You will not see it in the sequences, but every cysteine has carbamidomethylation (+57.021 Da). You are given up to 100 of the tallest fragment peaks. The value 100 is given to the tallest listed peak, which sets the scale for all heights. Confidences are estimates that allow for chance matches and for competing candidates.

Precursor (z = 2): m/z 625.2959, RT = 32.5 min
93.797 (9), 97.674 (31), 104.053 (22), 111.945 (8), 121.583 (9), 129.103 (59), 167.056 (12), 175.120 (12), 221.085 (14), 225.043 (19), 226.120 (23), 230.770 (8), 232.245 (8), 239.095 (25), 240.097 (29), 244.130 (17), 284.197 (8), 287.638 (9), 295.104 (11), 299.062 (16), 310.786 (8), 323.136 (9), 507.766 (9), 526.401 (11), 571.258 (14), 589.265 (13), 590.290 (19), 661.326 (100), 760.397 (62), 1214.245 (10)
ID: MDDKVASEAQR
Est. probability: 0.90
Precursor error: +0.3 ppm
Explained intensity: 43%
Bond coverage: 4 of 10
Observed mass: 1248.577 Da
Annotated peaks: immonium M 104.053, y1+ 175.120, internal-DK 244.130, b5-H2O+ 571.258, b5+ 589.265, y5+ 590.290, y6+ 661.326, y7+ 760.397

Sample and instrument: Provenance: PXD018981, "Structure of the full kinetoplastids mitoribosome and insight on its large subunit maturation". The study covers Leishmania tarentolae and Trypanosoma cruzi cruzi. Proteins were subjected to digestion with trypsin. Mass spectrometer Q Exactive, fragmentation HCD.